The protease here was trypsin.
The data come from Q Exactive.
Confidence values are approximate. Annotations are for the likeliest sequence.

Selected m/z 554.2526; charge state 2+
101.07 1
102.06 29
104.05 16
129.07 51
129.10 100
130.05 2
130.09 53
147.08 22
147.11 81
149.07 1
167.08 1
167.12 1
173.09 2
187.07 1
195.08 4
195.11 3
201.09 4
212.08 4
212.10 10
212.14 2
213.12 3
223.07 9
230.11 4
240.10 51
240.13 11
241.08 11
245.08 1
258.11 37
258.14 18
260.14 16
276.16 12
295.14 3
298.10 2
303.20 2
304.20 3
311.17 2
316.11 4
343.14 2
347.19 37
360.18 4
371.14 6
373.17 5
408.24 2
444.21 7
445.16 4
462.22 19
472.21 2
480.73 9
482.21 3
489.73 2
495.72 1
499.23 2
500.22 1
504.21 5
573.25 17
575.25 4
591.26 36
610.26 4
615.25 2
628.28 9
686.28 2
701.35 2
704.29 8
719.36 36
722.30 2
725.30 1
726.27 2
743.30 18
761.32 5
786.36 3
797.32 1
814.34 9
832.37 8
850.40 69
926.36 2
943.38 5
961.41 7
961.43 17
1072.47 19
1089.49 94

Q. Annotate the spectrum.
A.
ion	m/z
imm Q	101.07
a1	102.06
imm M	104.05
y1-H2O	129.10
y1-NH3	130.09
y1	147.11
internal-AE-CO	173.09
internal-DA	187.07
internal-AE	201.09
a2	230.11
b2-H2O	240.10
b2-NH3	241.08
internal-ED	245.08
b2	258.11
y2-H2O	258.14
internal-MK	260.14
y2	276.16
internal-EDA-H2O	298.10
internal-EDA	316.11
y3	347.19
y6^2	360.18
b3-H2O	371.14
internal-KED	373.17
y4-H2O	444.21
internal-EDAE	445.16
y4	462.22
y8-H2O^2	480.73
y8^2	489.73
b4-H2O	499.23
b4-NH3	500.22
internal-MKED	504.21
y5-H2O	573.25
y5	591.26
b5-H2O	628.28
y6-H2O	701.35
y6	719.36
b6-H2O	743.30
b6	761.32
b7-H2O	814.34
y7	850.40
b8-H2O	943.38
y8-NH3	961.43

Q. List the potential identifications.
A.
1. EQMKEDAEK	99%

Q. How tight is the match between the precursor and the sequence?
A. The mass error is -0.7 ppm, as the calculated m/z is 554.2530.

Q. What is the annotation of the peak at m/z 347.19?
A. It is y3 at m/z 347.19: the last 3 residues (AEK), charge 1+.

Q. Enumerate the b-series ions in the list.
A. b2 and b6.